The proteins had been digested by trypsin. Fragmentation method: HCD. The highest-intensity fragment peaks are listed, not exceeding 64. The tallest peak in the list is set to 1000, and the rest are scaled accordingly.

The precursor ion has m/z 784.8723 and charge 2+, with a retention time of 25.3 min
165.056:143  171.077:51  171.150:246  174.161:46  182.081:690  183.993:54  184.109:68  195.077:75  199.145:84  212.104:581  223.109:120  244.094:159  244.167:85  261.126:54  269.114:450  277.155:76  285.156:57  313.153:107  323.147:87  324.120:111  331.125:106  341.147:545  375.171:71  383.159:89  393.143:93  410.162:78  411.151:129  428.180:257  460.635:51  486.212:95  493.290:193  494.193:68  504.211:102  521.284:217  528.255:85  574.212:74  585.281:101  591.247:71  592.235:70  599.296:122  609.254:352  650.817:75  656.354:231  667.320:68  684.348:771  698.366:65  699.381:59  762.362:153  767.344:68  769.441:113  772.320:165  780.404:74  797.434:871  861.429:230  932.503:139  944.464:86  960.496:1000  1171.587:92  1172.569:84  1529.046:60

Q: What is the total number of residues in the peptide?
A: It has 13 residues.

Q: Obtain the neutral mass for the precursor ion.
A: Multiplying (m/z − 1.00728) by 2 gives a neutral mass of 1567.730 Da.

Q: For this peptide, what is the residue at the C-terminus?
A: Tyrosine (Y)

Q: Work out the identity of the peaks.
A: 171.150 (a2), 182.081 (y1), 184.109 (int. PN-CO), 199.145 (b2), 212.104 (int. PN), 244.094 (int. NE), 261.126 (int. YP), 269.114 (y2), 277.155 (int. YI), 285.156 (int. VAN), 323.147 (int. ANH), 331.125 (int. NES), 341.147 (int. PNE), 428.180 (int. PNES), 486.212 (int. ANHY), 493.290 (a5), 494.193 (y4-H2O), 504.211 (int. YPNE), 521.284 (b5), 528.255 (int. NHYI), 591.247 (y5-H2O), 592.235 (y5-NH3), 609.254 (y5), 650.817 (b11^2), 656.354 (a6), 667.320 (b6-NH3), 684.348 (b6), 769.441 (a7), 772.320 (y6), 780.404 (b7-NH3), 797.434 (b7), 932.503 (a8), 960.496 (b8), 1171.587 (b10)

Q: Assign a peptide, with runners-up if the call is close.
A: VVANHYIYPNESY, probability 0.99

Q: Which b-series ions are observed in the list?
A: b2, b5, b6, b7, b8, b10 and b11.

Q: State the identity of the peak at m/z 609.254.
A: You are looking at y5 at m/z 609.254, which corresponds to the last 5 residues (PNESY), charge 1+.